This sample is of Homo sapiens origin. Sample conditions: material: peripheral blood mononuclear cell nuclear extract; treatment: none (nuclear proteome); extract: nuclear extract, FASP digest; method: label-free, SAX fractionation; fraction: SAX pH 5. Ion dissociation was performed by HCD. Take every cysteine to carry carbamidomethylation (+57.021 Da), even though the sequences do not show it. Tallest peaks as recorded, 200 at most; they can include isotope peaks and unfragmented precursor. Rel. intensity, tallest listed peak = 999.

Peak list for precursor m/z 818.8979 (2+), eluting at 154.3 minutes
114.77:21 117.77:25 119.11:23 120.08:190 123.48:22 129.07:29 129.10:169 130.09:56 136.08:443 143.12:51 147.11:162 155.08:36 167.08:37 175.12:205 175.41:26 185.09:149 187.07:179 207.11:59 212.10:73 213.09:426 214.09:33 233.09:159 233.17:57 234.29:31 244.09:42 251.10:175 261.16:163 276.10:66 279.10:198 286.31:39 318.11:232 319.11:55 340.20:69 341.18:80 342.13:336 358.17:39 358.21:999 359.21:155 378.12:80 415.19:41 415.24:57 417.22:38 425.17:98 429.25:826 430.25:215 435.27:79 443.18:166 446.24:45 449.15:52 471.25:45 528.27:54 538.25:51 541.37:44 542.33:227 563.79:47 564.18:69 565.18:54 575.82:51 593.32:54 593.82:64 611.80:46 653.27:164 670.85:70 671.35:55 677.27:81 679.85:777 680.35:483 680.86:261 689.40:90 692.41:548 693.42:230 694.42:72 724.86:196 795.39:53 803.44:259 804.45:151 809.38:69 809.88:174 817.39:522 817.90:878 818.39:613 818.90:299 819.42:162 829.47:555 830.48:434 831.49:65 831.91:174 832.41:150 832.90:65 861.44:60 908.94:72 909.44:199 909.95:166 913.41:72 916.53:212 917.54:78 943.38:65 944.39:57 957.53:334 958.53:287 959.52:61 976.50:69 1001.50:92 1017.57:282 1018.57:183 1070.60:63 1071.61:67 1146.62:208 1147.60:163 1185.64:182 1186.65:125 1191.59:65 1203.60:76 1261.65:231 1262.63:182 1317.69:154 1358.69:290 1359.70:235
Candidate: YDPDETLNFIAPNK - 99%
Mods: none
Monoisotopic mass: 1635.7781 Da
Precursor error: +2.0 ppm
Neutral mass: 1635.781 Da
Order not shown by the fragments: Y1-D2
Peak identities:
m/z 358.21: y3
m/z 429.25: y4
m/z 679.85: y12^2
m/z 680.35: y12^2+i
m/z 136.08: immonium Y
m/z 213.09: internal-DP
m/z 342.13: internal-PDE
m/z 818.90: p^2
m/z 1358.69: y12
m/z 1017.57: y9
m/z 680.86: y12^2+2i
m/z 803.44: y7
m/z 1359.70: y12+i
m/z 1261.65: y11
m/z 542.33: y5
m/z 430.25: y4+i
m/z 916.53: y8
m/z 1146.62: y10
m/z 279.10: b2
m/z 120.08: immonium F
m/z 1018.57: y9+i
m/z 251.10: a2
m/z 809.88: p-H2O^2
m/z 129.10: y1-H2O
m/z 443.18: internal-PDET
m/z 261.16: y2
m/z 147.11: y1
m/z 359.21: y3+i
m/z 804.45: y7+i
m/z 185.09: internal-DP-CO
m/z 689.40: y6
m/z 341.18: y3-NH3
m/z 917.54: y8+i
m/z 212.10: internal-PN
m/z 670.85: y12-H2O^2
m/z 340.20: y3-H2O
m/z 130.09: y1-NH3
m/z 671.35: y12-H2O^2+i
m/z 214.09: internal-DP+i